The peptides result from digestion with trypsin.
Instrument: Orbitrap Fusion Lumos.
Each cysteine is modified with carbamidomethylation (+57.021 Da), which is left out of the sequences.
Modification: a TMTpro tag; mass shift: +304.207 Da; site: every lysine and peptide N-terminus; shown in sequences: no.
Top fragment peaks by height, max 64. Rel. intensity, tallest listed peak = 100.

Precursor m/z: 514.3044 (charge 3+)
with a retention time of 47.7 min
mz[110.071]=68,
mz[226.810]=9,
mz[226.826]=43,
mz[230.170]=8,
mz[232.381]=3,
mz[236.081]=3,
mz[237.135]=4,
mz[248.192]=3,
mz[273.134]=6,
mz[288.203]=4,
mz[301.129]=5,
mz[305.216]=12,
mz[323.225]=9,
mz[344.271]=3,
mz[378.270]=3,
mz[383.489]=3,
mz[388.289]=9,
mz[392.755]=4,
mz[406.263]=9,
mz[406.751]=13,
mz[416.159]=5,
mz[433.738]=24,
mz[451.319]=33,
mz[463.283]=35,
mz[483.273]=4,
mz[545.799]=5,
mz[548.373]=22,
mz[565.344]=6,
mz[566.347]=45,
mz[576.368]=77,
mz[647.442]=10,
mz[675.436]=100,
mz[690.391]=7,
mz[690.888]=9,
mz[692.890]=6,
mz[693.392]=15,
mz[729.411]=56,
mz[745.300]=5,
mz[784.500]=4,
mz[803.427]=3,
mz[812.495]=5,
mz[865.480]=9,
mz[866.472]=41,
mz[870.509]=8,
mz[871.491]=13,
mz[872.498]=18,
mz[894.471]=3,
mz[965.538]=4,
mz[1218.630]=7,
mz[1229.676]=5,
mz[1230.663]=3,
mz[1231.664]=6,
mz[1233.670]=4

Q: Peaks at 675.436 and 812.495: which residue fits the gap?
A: For a gap of 137.059, the match is histidine (H), with residue mass 137.059.

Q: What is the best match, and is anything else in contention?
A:
1. TGIVHYDK - 99%

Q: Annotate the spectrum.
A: y1 451.319, y2 566.347, y3 729.411, y4 866.472, y4²⁺ 433.738, y5 965.538, y5²⁺ 483.273, b1 406.263, b2 463.283, b3 576.368, b4 675.436, b5 812.495, b5²⁺ 406.751, b7²⁺ 545.799, a1 378.270, a3 548.373, a4 647.442, a5 784.500, int. VH 237.135, int. HY-CO 273.134, int. HY 301.129, int. HYD 416.159, Imm-H 110.071, tag ion 305.216

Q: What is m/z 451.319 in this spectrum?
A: The identity of the m/z 451.319 peak is y1: the last residue (K), charge 1+.

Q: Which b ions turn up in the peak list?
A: b1, b2, b3, b4, b5 and b7.

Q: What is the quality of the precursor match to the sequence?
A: The expected m/z is 514.3042, making the error +0.5 ppm.

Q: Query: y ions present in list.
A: y1, y2, y3, y4 and y5.